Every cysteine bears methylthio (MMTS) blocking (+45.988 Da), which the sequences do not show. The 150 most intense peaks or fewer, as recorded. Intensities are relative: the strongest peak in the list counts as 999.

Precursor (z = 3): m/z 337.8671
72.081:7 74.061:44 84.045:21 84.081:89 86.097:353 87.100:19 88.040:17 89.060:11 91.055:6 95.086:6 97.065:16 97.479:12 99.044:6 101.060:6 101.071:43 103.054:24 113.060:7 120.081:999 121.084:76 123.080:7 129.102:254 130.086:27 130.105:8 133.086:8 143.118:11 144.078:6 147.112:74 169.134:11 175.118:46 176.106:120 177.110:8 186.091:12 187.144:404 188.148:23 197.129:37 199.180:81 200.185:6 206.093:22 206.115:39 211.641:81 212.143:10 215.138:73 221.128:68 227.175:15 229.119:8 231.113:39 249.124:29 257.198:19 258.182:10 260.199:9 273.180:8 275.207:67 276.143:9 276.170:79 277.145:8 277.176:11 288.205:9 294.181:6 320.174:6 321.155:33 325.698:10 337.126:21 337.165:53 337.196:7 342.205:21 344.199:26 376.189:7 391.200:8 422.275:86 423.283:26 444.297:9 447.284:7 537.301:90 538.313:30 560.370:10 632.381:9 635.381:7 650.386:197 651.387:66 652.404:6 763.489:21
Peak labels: y1 +K 147.112; y1^2+ 74.061; y2 +K 275.207; y3 +F 422.275; y3^2+ 211.641; y4 +D 537.301; y5 +L 650.386; y5^2+ 325.698; b2 +FT 249.124; y1-18 129.102; y1-17 130.086; y2-18 257.198; y2-17 258.182; y5-18 632.381; b2-18 231.113; b3-18 344.199; a2 221.128; internal TL-28 187.144; internal TL-18 197.129; internal LL-28 199.180; internal TL 215.138; internal LL 227.175; internal LD 229.119; internal FK 276.170; internal LDF 376.189; internal DFK 391.200; imm(K-17) 84.081; imm(L/I) 86.097; imm(D) 88.040; imm(F) 120.081; imm(L/I) isotope 87.100; imm(F) isotope 121.084; y1-18 isotope 130.105; internal TL-28 isotope 188.148; internal LL-28 isotope 200.185; y3^2+ isotope 212.143; internal FK isotope 277.176; y3 isotope 423.283; y5 isotope 651.387
Match: FTLLDFKK - 0.99
Calculated monoisotopic mass: 1010.5801 Da; Precursor mass error: -0.6 ppm; Intensity explained: 83%; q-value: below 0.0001; Protein's organism: Saccharomyces cerevisiae; Precursor neutral mass: 1010.579 Da

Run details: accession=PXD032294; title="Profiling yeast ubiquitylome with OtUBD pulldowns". Sample organism: Saccharomyces cerevisiae. Proteins were digested with trypsin. MS used: Q Exactive.